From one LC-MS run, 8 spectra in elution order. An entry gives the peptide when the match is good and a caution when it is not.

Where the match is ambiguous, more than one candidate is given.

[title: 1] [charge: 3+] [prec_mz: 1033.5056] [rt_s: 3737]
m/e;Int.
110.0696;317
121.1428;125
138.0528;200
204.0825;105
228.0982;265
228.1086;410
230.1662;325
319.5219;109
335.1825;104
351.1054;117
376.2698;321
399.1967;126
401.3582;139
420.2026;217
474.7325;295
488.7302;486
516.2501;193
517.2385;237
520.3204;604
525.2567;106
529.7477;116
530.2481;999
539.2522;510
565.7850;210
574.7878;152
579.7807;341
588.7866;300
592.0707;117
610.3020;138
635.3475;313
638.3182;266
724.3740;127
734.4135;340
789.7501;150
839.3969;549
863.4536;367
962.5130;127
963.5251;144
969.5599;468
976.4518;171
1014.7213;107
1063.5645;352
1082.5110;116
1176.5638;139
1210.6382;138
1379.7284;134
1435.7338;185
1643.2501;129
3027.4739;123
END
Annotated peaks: 110.0696 (imm H) | 230.1662 (cleaved tag) | 376.2698 (y1) | 420.2026 (b5^2) | 488.7302 (b6^2) | 520.3204 (y3) | 530.2481 (b7-H2O^2) | 539.2522 (b7^2) | 579.7807 (b8-H2O^2) | 588.7866 (b8^2) | 635.3475 (y4) | 638.3182 (b9^2) | 724.3740 (b4) | 734.4135 (y5) | 839.3969 (b5) | 863.4536 (y6) | 962.5130 (y7) | 976.4518 (b6) | 1063.5645 (y8) | 1176.5638 (b8) | 1210.6382 (y9) | 1435.7338 (y12)
Proposed sequence: [+229.1629]-LHDEDHTVVASNN[+0.9840]GPAFTVEVDGSK[+229.1629] with an M+1 precursor (prob. 0.75); alternatively [+229.1629]-LHDEDHTVVASN[+0.9840]N[+0.9840]GPAFTVEVDGSK[+229.1629] (prob. 0.05); alternatively [+229.1629]-LHDEDHTVVASN[+0.9840]NGPAFTVEVDGSK[+229.1629] with an M+1 precursor (prob. 0.05)
The 1 Da shift has two readings: isotope or deamidation.

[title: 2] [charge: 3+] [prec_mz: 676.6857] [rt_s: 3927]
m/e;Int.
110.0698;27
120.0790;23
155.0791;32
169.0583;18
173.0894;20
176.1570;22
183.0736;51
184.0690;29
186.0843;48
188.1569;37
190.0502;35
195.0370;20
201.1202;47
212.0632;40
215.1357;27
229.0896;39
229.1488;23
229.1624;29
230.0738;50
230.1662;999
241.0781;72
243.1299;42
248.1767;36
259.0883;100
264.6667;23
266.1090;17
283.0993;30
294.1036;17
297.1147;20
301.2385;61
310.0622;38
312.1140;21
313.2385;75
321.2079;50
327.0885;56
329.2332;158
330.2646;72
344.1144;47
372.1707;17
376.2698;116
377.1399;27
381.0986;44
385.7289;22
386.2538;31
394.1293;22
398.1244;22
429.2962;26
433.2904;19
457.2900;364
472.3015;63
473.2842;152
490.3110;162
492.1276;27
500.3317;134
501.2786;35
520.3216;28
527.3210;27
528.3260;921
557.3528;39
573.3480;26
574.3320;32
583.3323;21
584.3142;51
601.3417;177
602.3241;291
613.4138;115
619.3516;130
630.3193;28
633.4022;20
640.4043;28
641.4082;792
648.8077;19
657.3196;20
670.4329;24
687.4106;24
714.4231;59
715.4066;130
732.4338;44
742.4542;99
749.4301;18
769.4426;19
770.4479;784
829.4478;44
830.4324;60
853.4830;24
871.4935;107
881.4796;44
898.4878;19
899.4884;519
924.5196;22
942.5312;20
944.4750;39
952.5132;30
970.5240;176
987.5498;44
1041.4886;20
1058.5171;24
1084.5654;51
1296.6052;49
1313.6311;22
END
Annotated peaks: 184.0690 (int. NN[-17.0265]-CO) | 186.0843 (int. AN) | 212.0632 (int. NN[-17.0265]) | 215.1357 (int. LE-CO) | 230.1662 (cleaved tag) | 241.0781 (int. EE-H2O) | 243.1299 (int. LE) | 259.0883 (int. EE) | 283.0993 (int. ANN[-17.0265]) | 301.2385 (a1) | 327.0885 (int. NN[-17.0265]D) | 329.2332 (b1) | 372.1707 (int. LEE) | 376.2698 (y1) | 398.1244 (int. ANN[-17.0265]D) | 429.2962 (a2) | 457.2900 (b2) | 472.3015 (y2-H2O) | 473.2842 (y2-NH3) | 490.3110 (y2) | 500.3317 (a3) | 528.3260 (b3) | 601.3417 (y3-H2O) | 602.3241 (y3-NH3) | 613.4138 (a4) | 619.3516 (y3) | 641.4082 (b4) | 714.4231 (y4-H2O) | 715.4066 (y4-NH3) | 732.4338 (y4) | 742.4542 (a5) | 770.4479 (b5) | 829.4478 (y5-H2O) | 830.4324 (y5-NH3) | 871.4935 (a6) | 881.4796 (b6-H2O) | 899.4884 (b6) | 942.5312 (a7) | 944.4750 (y6) | 952.5132 (b7-H2O) | 970.5240 (b7) | 1041.4886 (y7-NH3) | 1058.5171 (y7) | 1084.5654 (b8) | 1296.6052 (b10)
Proposed sequence: [+229.1629]-VQALEEANN[-17.0265]DLENK[+229.1629] (prob. 0.65)

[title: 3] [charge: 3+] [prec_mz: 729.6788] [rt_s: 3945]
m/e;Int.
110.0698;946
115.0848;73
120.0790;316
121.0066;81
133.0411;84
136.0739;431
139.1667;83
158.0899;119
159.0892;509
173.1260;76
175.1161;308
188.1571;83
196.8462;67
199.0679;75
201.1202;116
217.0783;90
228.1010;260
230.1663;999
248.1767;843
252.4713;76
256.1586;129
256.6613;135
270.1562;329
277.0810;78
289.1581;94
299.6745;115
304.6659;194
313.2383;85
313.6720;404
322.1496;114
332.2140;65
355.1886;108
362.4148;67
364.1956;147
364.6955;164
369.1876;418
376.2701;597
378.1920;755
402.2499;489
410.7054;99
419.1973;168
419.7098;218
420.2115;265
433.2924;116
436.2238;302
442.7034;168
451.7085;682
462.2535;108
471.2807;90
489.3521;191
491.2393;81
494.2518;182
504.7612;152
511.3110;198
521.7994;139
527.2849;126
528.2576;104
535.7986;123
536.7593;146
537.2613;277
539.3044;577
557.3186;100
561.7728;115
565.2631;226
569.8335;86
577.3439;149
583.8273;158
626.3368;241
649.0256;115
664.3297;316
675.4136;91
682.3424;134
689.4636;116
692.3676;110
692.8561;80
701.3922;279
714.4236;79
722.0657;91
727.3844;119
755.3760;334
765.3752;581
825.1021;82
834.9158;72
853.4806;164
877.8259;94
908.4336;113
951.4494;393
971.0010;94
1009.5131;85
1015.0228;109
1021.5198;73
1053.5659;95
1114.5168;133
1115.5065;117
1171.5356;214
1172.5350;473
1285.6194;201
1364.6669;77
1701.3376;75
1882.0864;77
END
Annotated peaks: 110.0698 (imm H) | 120.0790 (imm F) | 136.0739 (imm Y) | 158.0899 (y1-NH3) | 159.0892 (imm W) | 173.1260 (int. TV-CO) | 175.1161 (y1) | 199.0679 (int. SE-H2O) | 201.1202 (int. TV) | 217.0783 (int. SE) | 230.1663 (cleaved tag) | 270.1562 (b3^2) | 277.0810 (int. EM[+15.9949]) | 289.1581 (y3) | 304.6659 (b4-H2O^2) | 313.6720 (b4^2) | 369.1876 (b5-H2O^2) | 378.1920 (b5^2) | 402.2499 (b2) | 419.1973 (y4-NH3) | 436.2238 (y4) | 442.7034 (b6-H2O^2) | 451.7085 (b6^2) | 511.3110 (a3) | 536.7593 (b8^2) | 537.2613 (b8^2 M+1) | 539.3044 (b3) | 565.2631 (y5) | 626.3368 (b4) | 664.3297 (y6) | 727.3844 (a5) | 755.3760 (b5) | 765.3752 (y7) | 951.4494 (y8) | 1114.5168 (y9) | 1171.5356 (y10) | 1172.5350 (y10 M+1)
Proposed sequence: [+229.1629]-TAHSEM[+15.9949]IGYWTVEFGGR with an M+1 precursor (prob. 0.99)
Calculated mass: 2185.0465 Da | Order not shown by the fragments: T1-A2

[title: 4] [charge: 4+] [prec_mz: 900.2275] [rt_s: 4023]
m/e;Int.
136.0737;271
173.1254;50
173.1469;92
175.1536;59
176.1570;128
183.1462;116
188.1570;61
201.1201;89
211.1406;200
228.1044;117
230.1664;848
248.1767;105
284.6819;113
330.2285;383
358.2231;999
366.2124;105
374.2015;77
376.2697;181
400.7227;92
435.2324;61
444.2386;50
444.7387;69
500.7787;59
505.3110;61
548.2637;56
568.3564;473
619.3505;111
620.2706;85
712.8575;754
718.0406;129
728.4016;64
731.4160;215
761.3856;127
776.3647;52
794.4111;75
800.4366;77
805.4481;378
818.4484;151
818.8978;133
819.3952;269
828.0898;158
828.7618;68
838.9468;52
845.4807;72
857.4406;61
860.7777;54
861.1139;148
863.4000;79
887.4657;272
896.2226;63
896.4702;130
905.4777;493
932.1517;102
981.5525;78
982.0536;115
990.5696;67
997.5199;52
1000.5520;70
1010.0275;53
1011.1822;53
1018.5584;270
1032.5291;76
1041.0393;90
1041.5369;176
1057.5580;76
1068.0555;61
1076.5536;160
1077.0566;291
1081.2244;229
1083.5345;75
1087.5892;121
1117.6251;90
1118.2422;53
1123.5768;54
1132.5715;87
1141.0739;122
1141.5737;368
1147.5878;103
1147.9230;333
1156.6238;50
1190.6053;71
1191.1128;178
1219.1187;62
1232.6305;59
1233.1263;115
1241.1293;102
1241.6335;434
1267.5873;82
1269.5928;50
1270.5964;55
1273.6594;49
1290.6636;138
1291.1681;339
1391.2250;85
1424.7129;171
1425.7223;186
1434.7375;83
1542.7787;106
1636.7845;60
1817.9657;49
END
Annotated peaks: 136.0737 (imm Y) | 173.1254 (int. SI-CO) | 183.1462 (int. PL-CO) | 201.1201 (int. SI) | 211.1406 (int. PL) | 230.1664 (cleaved tag) | 330.2285 (a1) | 358.2231 (b1) | 374.2015 (int. PLY) | 376.2697 (y1) | 505.3110 (y2) | 548.2637 (int. PLYSS) | 568.3564 (b3) | 619.3505 (y3) | 712.8575 (y10^2) | 718.0406 (y15^3) | 731.4160 (b4) | 800.4366 (b5-H2O) | 805.4481 (y5) | 818.4484 (b5) | 818.8978 (y12^2) | 860.7777 (y19^3) | 861.1139 (y19^3 M+1) | 887.4657 (b6-H2O) | 905.4777 (b6) | 981.5525 (b14^2) | 982.0536 (b14^2 M+1) | 990.5696 (a7) | 997.5199 (y13^2) | 1000.5520 (b7-H2O) | 1018.5584 (b7) | 1032.5291 (y14-NH3^2) | 1041.0393 (y14^2) | 1041.5369 (y14^2 M+1) | 1076.5536 (y15^2) | 1077.0566 (y15^2 M+1) | 1083.5345 (y7) | 1087.5892 (b16^2) | 1117.6251 (b8) | 1132.5715 (y16-NH3^2) | 1141.0739 (y16^2) | 1190.6053 (y17^2) | 1191.1128 (y17^2 M+1) | 1241.1293 (y18^2) | 1290.6636 (y19^2) | 1291.1681 (y19^2 M+1) | 1424.7129 (y10) | 1425.7223 (y22-NH3^2) | 1636.7845 (y12)
Proposed sequence: [+229.1629]-QPLYSSIVTVEASK[+229.1629]PN[+0.9840]GQRYDSVNEK[+229.1629] (prob. 0.99)
Calculated mass: 3596.9295 Da | Order not shown by the fragments: P2-L3, P15-N16, G17-R19, Y20-D21, S22-V23

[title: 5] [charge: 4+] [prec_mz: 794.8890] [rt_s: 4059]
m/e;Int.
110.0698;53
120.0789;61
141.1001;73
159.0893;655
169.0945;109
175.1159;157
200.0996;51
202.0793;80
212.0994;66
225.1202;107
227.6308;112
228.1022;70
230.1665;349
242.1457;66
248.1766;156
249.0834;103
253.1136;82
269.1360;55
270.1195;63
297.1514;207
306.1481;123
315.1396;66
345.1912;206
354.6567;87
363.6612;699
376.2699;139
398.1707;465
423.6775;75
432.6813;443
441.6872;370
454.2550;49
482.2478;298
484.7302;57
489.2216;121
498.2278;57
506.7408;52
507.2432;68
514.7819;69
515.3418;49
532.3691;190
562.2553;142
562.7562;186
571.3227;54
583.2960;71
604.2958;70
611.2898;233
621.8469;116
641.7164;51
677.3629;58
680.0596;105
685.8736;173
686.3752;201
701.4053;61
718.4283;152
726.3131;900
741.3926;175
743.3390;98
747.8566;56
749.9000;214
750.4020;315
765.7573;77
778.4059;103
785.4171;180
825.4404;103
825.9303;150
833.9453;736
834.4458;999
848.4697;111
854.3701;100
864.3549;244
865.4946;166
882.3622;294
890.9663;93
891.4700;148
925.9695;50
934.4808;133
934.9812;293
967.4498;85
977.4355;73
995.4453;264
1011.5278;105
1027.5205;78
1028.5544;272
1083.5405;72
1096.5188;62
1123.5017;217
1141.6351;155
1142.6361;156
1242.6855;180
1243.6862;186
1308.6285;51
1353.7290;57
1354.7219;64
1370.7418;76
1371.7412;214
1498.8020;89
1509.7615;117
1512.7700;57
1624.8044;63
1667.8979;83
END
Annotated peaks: 110.0698 (imm H) | 120.0789 (imm F) | 141.1001 (int. PA-CO) | 159.0893 (imm W) | 169.0945 (int. PA) | 175.1159 (y1) | 200.0996 (int. AQ) | 202.0793 (int. SN) | 212.0994 (int. NP) | 230.1665 (cleaved tag) | 242.1457 (int. LQ) | 297.1514 (int. PAQ) | 306.1481 (b3^2) | 315.1396 (int. QW) | 345.1912 (b1) | 354.6567 (b4-H2O^2) | 363.6612 (b4^2) | 398.1707 (b5^2) | 432.6813 (b6-H2O^2) | 441.6872 (b6^2) | 454.2550 (a2) | 482.2478 (b2) | 489.2216 (b7-H2O^2) | 498.2278 (b7^2) | 514.7819 (y6^2) | 515.3418 (y2-NH3) | 532.3691 (y2) | 562.2553 (b8^2) | 562.7562 (b8^2 M+1) | 571.3227 (y7^2) | 583.2960 (a3) | 611.2898 (b3) | 621.8469 (y8^2) | 677.3629 (y9-NH3^2) | 685.8736 (y9^2) | 686.3752 (y9^2 M+1) | 701.4053 (y4-NH3) | 718.4283 (y4) | 726.3131 (b4) | 741.3926 (y10-NH3^2) | 749.9000 (y10^2) | 750.4020 (y10^2 M+1) | 785.4171 (y11^2) | 825.4404 (y12-NH3^2) | 833.9453 (y12^2) | 834.4458 (y12^2 M+1) | 848.4697 (y5-NH3) | 854.3701 (a6) | 864.3549 (b6-H2O) | 865.4946 (y5) | 882.3622 (b6) | 890.9663 (y13^2) | 891.4700 (y13^2 M+1) | 925.9695 (y14-NH3^2) | 934.4808 (y14^2) | 934.9812 (y14^2 M+1) | 967.4498 (a7) | 977.4355 (b7-H2O) | 995.4453 (b7) | 1011.5278 (y6-NH3) | 1027.5205 (y15^2) | 1028.5544 (y6) | 1123.5017 (b8) | 1141.6351 (y7) | 1142.6361 (y7 M+1) | 1242.6855 (y8) | 1243.6862 (y8 M+1) | 1370.7418 (y9) | 1498.8020 (y10)
Proposed sequence: [+229.1629]-DHEDS[-18.0106]SLQWSNPAQQTLYFGEK[+229.1629]R (prob. 0.85); alternatively [+229.1629]-DHEDSS[-18.0106]LQWSNPAQQTLYFGEK[+229.1629]R (prob. 0.05)
The peaks do not settle the modification site.
Calculated mass: 3175.5729 Da | Order not shown by the fragments: G20-E21

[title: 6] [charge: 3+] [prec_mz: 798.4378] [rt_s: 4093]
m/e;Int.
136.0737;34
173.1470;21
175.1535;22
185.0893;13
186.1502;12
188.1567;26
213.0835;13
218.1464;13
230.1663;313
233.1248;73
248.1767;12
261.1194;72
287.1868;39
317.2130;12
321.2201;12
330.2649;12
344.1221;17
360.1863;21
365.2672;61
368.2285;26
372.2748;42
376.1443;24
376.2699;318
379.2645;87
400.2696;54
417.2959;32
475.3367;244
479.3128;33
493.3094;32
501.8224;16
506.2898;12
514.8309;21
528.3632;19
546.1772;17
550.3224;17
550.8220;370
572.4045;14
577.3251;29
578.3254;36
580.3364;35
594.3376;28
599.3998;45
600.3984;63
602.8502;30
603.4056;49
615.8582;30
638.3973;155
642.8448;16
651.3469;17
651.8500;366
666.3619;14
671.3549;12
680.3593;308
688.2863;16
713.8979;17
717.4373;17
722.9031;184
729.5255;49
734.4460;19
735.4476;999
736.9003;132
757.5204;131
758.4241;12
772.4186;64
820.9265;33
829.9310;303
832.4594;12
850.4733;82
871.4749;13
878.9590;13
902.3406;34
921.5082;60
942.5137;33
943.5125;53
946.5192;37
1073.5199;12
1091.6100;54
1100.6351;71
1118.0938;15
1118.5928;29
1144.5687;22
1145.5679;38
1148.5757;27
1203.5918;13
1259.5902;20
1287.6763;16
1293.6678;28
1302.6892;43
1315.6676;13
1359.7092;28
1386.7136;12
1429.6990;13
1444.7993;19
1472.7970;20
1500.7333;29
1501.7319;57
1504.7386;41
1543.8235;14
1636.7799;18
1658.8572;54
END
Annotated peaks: 136.0737 (imm Y) | 185.0893 (int. DP-CO) | 213.0835 (int. DP) | 230.1663 (cleaved tag) | 233.1248 (int. PY-CO) | 261.1194 (int. PY) | 287.1868 (b1) | 344.1221 (int. PMD) | 360.1863 (int. PYV) | 368.2285 (y4^2) | 372.2748 (a2) | 376.1443 (int. DPY) | 376.2699 (y1) | 379.2645 (b3^2) | 400.2696 (b2) | 475.3367 (y2) | 493.3094 (b5^2) | 546.1772 (int. PMDSN[+0.9840]) | 550.8220 (b6^2) | 594.3376 (b7^2) | 638.3973 (y3) | 642.8448 (b8-H2O^2) | 651.8500 (b8^2) | 671.3549 (b9-H2O^2) | 680.3593 (b9^2) | 717.4373 (y4-H2O) | 729.5255 (a3) | 735.4476 (y4) | 736.9003 (b10^2) | 757.5204 (b3) | 772.4186 (b11^2) | 820.9265 (b12-H2O^2) | 829.9310 (b12^2) | 832.4594 (y5-H2O) | 850.4733 (y5) | 921.5082 (y6) | 1091.6100 (y8) | 1100.6351 (b6) | 1293.6678 (y10) | 1302.6892 (b8) | 1359.7092 (b9) | 1444.7993 (a10) | 1472.7970 (b10) | 1543.8235 (b11) | 1636.7799 (y13) | 1658.8572 (b12)
Proposed sequence: [+229.1629]-GLK[+229.1629]PMDSN[+0.9840]GLADPYVK[+229.1629] (prob. 0.99)
Calculated mass: 2392.3281 Da | Order not shown by the fragments: P4-M5

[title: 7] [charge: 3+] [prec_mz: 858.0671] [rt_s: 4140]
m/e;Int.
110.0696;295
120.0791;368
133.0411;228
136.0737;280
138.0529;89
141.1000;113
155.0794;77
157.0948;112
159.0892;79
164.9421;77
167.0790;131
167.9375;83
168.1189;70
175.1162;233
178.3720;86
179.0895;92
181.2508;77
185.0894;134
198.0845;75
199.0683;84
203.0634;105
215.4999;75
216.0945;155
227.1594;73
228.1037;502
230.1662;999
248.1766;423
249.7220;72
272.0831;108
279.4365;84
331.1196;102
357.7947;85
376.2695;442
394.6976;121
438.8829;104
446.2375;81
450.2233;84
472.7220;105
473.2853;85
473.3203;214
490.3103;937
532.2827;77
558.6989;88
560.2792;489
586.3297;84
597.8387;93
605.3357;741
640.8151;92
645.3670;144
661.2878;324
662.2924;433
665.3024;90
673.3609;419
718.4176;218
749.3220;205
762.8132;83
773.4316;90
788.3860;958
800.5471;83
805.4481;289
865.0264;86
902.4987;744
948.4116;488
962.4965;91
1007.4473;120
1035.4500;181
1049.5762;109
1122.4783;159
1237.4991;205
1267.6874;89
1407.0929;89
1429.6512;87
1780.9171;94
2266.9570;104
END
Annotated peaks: 120.0791 (imm F) | 133.0411 (imm C(cam)) | 157.0948 (int. PS-CO) | 167.0790 (int. PS-H2O) | 185.0894 (int. PS) | 198.0845 (int. SQ-H2O) | 203.0634 (int. SD) | 216.0945 (int. SQ) | 230.1662 (cleaved tag) | 331.1196 (int. DSQ) | 376.2695 (y1) | 446.2375 (b2) | 473.2853 (y2-NH3) | 490.3103 (y2) | 532.2827 (a3) | 560.2792 (b3) | 605.3357 (y3) | 645.3670 (a4) | 673.3609 (b4) | 718.4176 (y4) | 788.3860 (b5) | 805.4481 (y5) | 902.4987 (y6) | 948.4116 (b6) | 1007.4473 (a7) | 1035.4500 (b7) | 1122.4783 (b8) | 1237.4991 (b9)
Proposed sequence: [+229.1629]-SENLDC[+57.0215]SSDSQAFPSLN[+0.9840]NK[+229.1629] (prob. 0.99)
Calculated mass: 2571.2165 Da | Order not shown by the fragments: S1-E2, S10-F13

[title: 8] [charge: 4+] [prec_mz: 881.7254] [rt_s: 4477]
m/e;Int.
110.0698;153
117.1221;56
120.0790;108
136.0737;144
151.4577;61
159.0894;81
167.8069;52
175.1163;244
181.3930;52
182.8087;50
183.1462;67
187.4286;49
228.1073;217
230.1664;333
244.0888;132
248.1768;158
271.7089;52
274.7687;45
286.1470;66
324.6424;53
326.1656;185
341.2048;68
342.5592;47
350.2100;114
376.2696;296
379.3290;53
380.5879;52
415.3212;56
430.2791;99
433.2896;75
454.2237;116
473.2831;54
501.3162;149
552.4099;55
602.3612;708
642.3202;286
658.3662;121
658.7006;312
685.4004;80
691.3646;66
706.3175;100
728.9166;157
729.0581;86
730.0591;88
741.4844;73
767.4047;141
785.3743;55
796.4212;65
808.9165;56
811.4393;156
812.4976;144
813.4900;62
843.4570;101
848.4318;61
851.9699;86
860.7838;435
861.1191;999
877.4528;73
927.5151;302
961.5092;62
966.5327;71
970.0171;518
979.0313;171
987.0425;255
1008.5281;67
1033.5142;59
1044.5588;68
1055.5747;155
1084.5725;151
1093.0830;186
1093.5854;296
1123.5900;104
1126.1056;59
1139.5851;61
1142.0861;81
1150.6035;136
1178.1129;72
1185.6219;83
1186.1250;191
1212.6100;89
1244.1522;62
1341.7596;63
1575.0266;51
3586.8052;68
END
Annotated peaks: 120.0790 (imm F) | 230.1664 (cleaved tag) | 326.1656 (int. PLN[+0.9840]) | 376.2696 (y1) | 430.2791 (b2) | 454.2237 (int. PLN[+0.9840]Q) | 501.3162 (b3) | 602.3612 (b4) | 658.3662 (y16^3) | 685.4004 (y9^2) | 729.0581 (y18^3) | 812.4976 (b6) | 813.4900 (y5-H2O) | 927.5151 (b7) | 987.0425 (y16^2) | 1008.5281 (y26^3) | 1044.5588 (y17^2) | 1055.5747 (b8) | 1084.5725 (y18-NH3^2) | 1093.0830 (y18^2) | 1093.5854 (y18^2 M+1) | 1185.6219 (y20^2) | 1186.1250 (y20^2 M+1)
Proposed sequence: [+229.1629]-TVATPLN[+0.9840]QVANPN[+0.9840]SAIFGGARPREEVVQK[+229.1629] (prob. 0.90)
Calculated mass: 3522.9200 Da | Order not shown by the fragments: T1-V2, P5-L6, A10-N11, S14-A20, R21-Q28

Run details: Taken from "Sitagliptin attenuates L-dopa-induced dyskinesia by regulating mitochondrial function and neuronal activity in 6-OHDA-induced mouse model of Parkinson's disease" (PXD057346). Sample from Mus musculus. Recorded for this sample: run type: fraction series; material: striatum; mixed conditions: vehicle + L-dopa and sitagliptin + L-dopa; fraction: fraction 05. The digesting enzyme was trypsin. Instrument and fragmentation method: Orbitrap Exploris 240, HCD.